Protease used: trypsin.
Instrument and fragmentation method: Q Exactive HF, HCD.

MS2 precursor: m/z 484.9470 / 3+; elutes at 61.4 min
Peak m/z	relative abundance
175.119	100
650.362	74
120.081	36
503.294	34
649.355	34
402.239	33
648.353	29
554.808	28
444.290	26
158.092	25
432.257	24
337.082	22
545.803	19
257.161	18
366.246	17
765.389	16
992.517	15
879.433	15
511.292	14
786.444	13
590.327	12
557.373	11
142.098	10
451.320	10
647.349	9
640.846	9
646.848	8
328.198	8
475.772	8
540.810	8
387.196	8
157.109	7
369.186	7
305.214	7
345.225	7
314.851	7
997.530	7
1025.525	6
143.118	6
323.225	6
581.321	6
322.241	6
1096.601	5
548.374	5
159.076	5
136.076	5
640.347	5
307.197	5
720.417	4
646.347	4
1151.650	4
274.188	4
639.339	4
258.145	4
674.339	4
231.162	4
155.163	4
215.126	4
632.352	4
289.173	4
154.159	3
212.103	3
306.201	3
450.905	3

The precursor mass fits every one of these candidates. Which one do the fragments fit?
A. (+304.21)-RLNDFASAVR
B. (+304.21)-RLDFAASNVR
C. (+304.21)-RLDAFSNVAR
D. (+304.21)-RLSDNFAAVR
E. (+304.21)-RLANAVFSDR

The answer is A.

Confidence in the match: very high, 99%
Fragment annotation:
mz,ion
120.081,imm F
157.109,y1-H2O+
158.092,y1-NH3+
159.076,internal-AS
175.119,y1+
231.162,b1++
257.161,y2-NH3+
258.145,internal-SAV
274.188,y2+
305.214,intact tag
328.198,y3-NH3+
345.225,y3+
402.239,b4++
432.257,y4+
475.772,b5++
503.294,y5+
511.292,b6++
545.803,b7-H2O++
554.808,b7++
557.373,b2-NH3+
581.321,b8-H2O++
590.327,b8++
632.352,y6-H2O+
650.362,y6+
765.389,y7+
786.444,b4-NH3+
879.433,y8+
992.517,y9+